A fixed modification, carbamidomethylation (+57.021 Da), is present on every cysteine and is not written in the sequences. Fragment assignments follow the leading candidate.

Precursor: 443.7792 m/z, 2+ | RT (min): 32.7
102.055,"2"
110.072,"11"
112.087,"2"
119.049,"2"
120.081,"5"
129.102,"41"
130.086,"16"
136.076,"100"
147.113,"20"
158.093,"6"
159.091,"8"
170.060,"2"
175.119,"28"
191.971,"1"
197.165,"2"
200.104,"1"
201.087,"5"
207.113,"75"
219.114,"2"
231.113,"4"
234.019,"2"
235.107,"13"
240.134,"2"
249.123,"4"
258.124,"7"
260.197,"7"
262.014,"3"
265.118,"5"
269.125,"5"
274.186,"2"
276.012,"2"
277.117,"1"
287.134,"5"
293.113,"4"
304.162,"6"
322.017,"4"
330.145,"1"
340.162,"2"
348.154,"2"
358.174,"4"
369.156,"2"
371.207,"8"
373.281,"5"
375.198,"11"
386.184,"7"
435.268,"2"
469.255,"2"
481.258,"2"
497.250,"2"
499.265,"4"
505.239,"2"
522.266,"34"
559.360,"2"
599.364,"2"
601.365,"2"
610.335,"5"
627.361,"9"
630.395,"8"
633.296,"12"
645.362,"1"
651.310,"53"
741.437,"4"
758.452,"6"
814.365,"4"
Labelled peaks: 147.113 -> y1 +K; 260.197 -> y2 +I; 373.281 -> y3 +L; 559.360 -> y4 +W; 630.395 -> y5 +A; 758.452 -> y6 +Q; 627.361 -> b5; 129.102 -> y1-H2O; 130.086 -> y1-NH3; 240.134 -> b2-NH3; 497.250 -> b4-NH3; 610.335 -> b5-NH3; 599.364 -> a5; 435.268 -> precursor-NH3²⁺; 159.091 -> imm W
Possible identities:
- KQAWLIK	99%
Molecular formula: C43H71N11O9 | Calculated mass: 885.5436 Da | Precursor mass error: +0.3 ppm | Source protein: Solute carrier family 12 member 1 (SLC12A1, Q13621) | Location: 735-741 | Species: Homo sapiens | Neutral mass: 885.544 Da | Order taken from the database: none

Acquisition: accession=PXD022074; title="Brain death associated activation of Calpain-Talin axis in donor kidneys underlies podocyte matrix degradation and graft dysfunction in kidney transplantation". organism=Homo sapiens. Protease for the digest: trypsin. Instrument for these spectra: Q Exactive HF.